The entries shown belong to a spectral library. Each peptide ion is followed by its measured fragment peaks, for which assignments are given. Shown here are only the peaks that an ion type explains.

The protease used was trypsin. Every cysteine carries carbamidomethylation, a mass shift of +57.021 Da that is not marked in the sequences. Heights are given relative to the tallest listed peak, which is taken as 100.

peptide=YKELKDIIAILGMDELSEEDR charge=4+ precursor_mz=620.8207
102.055   10 [E immonium], 104.053   8 [M immonium], 136.076   17 [Y immonium], 157.133   9 [int IA-CO], 173.128   4 [int LS-CO],
175.119   25 [y1], 185.128   8 [int IA], 199.180   7 [int II-CO], 201.123   8 [int LS], 215.139   11 [int EL-CO],
217.081   8 [int SE], 227.175   6 [int II], 243.134   9 [int EL], 245.076   18 [int DE], 247.074   6 [int MD],
290.145   16 [y2], 292.165   5 [b2], 298.212   4 [int IIA], 304.096   7 [int GMD], 318.135   6 [y5²⁺],
417.179   10 [int LGMD], 419.187   19 [y3], 537.812   12 [b9²⁺], 548.230   23 [y4], 594.353   13 [b10²⁺],
617.251   7 [y5-H2O], 635.262   100 [y5], 679.406   5 [b12²⁺], 748.345   22 [y6], 859.372   6 [y7-H2O],
877.388   5 [y7], 890.495   5 [b7], 992.413   7 [y8], 1003.578   5 [b8], 1074.617   16 [b9],
1187.703   16 [b10]
Estimated probability: 98%